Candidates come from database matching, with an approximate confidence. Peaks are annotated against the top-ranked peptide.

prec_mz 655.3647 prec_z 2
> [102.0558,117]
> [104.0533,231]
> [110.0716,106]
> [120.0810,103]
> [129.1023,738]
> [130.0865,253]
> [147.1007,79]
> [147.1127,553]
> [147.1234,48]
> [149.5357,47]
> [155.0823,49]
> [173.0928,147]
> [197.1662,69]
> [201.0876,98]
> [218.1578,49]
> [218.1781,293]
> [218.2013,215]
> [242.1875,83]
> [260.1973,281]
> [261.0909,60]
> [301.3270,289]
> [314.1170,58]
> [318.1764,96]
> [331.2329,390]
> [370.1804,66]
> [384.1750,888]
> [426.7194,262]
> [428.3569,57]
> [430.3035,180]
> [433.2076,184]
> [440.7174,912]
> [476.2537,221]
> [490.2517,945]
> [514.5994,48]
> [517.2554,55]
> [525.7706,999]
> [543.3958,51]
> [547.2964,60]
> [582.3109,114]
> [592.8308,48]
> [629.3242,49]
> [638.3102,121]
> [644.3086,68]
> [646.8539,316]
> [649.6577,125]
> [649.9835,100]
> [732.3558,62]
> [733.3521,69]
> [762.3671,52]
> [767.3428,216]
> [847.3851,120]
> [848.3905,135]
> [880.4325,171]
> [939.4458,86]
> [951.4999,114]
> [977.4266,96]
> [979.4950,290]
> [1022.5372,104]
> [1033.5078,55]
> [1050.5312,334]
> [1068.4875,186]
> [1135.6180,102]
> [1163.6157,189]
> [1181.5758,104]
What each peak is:
ion	m/z
Imm-E	102.0558
Imm-H	110.0716
y_1-H2O+	129.1023
y_1-NH3+	130.0865
y_1+	147.1127
y_2-H2O+	242.1875
y_2+	260.1973
y_3+	331.2329
b_6++	384.1750
y_4+	430.3035
b_7++	440.7174
b_8++	490.2517
b_9-NH3++	517.2554
b_9++	525.7706
b_10++	582.3109
precursor-NH3++	646.8539
b_6+	767.3428
b_7+	880.4325
a_8+	951.4999
b_8+	979.4950
a_9+	1022.5372
b_9-NH3+	1033.5078
b_9+	1050.5312
a_10+	1135.6180
b_10+	1163.6157
First choice: NRETHEIVALK, probability 0.99
Modifications: none
Formula: C56H96N18O18
Monoisotopic mass: 1308.7150 Da
Precursor error: -0.1 ppm
Bond coverage: 5 of 10
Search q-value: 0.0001
Source protein: Cyclin-dependent kinase 5 (Cdk5, P49615)
Species: Mus musculus
Observed mass: 1308.715 Da
Further peaks fit a co-eluting peptide: EAMEDGEIDGNK, charge 2, m/z 654.27; its peaks: b_2+ 201.0876, y_3+ 318.1764, y_4+ 433.2076, y_7+ 732.3558, y_8+ 847.3851

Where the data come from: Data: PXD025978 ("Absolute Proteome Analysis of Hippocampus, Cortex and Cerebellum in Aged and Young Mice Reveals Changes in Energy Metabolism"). The biological material was derived from Mus musculus. Sample conditions: strain: C57BL/10J; extract: SDS lysate, MED FASP LysC and trypsin digest. The enzyme used for digestion was trypsin. Mass spectrometer: Q Exactive HF. Fragmentation method: HCD.